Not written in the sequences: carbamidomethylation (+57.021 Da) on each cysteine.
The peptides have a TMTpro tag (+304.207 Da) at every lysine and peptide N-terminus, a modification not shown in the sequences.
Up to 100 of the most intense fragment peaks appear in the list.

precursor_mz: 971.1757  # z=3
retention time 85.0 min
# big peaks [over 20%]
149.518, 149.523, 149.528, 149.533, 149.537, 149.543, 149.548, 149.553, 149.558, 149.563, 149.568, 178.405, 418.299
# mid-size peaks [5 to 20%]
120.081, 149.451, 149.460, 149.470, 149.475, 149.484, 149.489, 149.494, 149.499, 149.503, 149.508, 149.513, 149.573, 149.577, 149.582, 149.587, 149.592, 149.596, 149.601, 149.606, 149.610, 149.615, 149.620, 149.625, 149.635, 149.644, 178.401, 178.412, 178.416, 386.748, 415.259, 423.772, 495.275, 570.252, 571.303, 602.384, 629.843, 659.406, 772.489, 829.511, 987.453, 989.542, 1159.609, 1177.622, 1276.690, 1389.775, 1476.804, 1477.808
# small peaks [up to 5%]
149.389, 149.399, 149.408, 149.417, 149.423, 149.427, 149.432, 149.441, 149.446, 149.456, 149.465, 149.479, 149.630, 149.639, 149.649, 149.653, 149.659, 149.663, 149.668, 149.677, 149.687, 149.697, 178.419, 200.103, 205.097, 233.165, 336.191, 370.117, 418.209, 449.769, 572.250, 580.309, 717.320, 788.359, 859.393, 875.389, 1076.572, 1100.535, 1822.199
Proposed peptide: LPSGLGCSTVLSPEGSAQFAAQIFGL
Assignment confidence: very likely, 90%
Close rivals: n/a
Chemical formula: C124[13C]7H208N30[15N]2O40S
Error: -2.4 ppm
Share of listed intensity explained: 14%
From protein: Bifunctional phosphoribosylaminoimidazole carboxylase/phosphoribosylaminoimidazole succinocarboxamide synthetase (PAICS, P22234)
Labelled peaks:
| m/z | ion |
|---|---|
| 120.081 | Imm-F |
| 336.191 | y(3) |
| 418.299 | b(1) |
| 602.384 | b(3) |
| 659.406 | b(4) |
| 772.489 | b(5) |
| 829.511 | b(6) |
| 989.542 | b(7) |
| 1076.572 | b(8) |
| 1159.609 | b(9)-H2O |
| 1177.622 | b(9) |
| 1276.690 | b(10) |
| 1389.775 | b(11) |
| 1476.804 | b(12) |
| 1477.808 | b(12) isotope |

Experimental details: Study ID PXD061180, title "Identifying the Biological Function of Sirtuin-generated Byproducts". The sample comes from Homo sapiens. Experimental condition: strain: HCT116; material: cell lysate; extract: soluble fraction after 48-58 °C heat gradient; multiplexed treatments: water control, O-acetyl-ADP-ribose, ADP-ribose, nicotinamide, NAD, AMP (1 mM each). Peptides were produced with trypsin as the protease. Fragmentation: HCD; instrument: Orbitrap Fusion Lumos.